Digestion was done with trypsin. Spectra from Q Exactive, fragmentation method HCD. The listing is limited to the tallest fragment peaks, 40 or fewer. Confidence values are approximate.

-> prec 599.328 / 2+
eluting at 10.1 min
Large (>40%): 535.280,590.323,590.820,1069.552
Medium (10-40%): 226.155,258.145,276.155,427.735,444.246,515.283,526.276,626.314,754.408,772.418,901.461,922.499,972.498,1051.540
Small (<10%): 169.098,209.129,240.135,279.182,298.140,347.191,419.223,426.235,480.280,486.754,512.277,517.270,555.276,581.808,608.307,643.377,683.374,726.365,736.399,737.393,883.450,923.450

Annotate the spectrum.
internal PA (169.098) | b2-NH3 (209.129) | b2 (226.155) | internal APA (240.135) | y5^2 (258.145) | y2 (276.155) | b3-H2O (279.182) | internal PAE (298.140) | y3 (347.191) | b4 (426.235) | y4 (444.246) | y9^2 (486.754) | y5 (515.283) | b10-H2O^2 (517.270) | b10^2 (526.276) | y10^2 (535.280) | b5 (555.276) | prec-H2O^2 (590.323) | prec-NH3^2 (590.820) | internal PAEEKA (626.314) | y6 (643.377) | b6 (683.374) | b7-H2O (736.399) | b7 (754.408) | y7 (772.418) | y8-H2O (883.450) | y8 (901.461) | b9 (922.499) | y9 (972.498) | b10 (1051.540) | y10 (1069.552)

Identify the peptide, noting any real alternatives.
KPAEEKAPAEK
Match probability: 0.99
Runners-up: n/a

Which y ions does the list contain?
y2, y3, y4, y5, y6, y7, y8, y9 and y10.

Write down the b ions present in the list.
b2, b4, b5, b6, b7, b9 and b10.